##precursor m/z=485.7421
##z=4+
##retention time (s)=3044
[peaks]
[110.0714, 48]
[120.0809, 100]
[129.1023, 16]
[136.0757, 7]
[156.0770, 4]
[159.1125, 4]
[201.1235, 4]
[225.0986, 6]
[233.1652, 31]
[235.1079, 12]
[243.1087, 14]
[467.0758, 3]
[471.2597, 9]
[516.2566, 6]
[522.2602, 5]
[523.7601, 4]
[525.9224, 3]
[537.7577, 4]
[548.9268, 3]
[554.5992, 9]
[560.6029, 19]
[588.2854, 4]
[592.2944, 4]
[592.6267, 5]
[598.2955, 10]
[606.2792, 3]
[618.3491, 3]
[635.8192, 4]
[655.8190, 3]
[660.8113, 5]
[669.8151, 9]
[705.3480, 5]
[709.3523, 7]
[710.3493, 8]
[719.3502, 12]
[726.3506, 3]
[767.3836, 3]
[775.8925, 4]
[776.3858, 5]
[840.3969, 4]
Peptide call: FIDFFKRNEHTYVHS
Confidence in the match: confident, 99%
Mods: none | Molecular formula: C91H126N24O24 | Calculated monoisotopic mass: 1938.9377 Da | Share of listed intensity explained: 61% | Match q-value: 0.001 | Protein match: Alanine--tRNA ligase, cytoplasmic (AARS1, P49588) | Protein's organism: Homo sapiens | Residues whose order the peaks leave open: K6-V13, H14-S15
Matched peaks: 110.07 (H immonium), 120.08 (F immonium), 136.08 (Y immonium), 225.10 (y2-H2O), 233.17 (a2), 243.11 (y2), 522.26 (y12+++), 560.60 (y13+++), 598.30 (y14+++), 635.82 (y10++), 709.35 (y11++), 840.40 (y13++)

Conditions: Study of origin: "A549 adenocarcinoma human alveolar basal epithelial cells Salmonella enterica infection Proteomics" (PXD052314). Species in the dataset: Escherichia coli and Homo sapiens. The study asks whether proteasome-derived peptides act as antimicrobial defense peptides and how proteasome composition changes during bacterial infection. A549 lung epithelial cells were infected with Salmonella enterica for 1 or 4 hours in triplicate and analysed by whole-cell shotgun proteomics, peptidomics of proteasome-derived peptides (MAPP) and proteasome pull-down proteomics. Take into account that no protease digestion was applied to these peptides. MS instrument: Orbitrap Exploris 480 | fragmentation: HCD.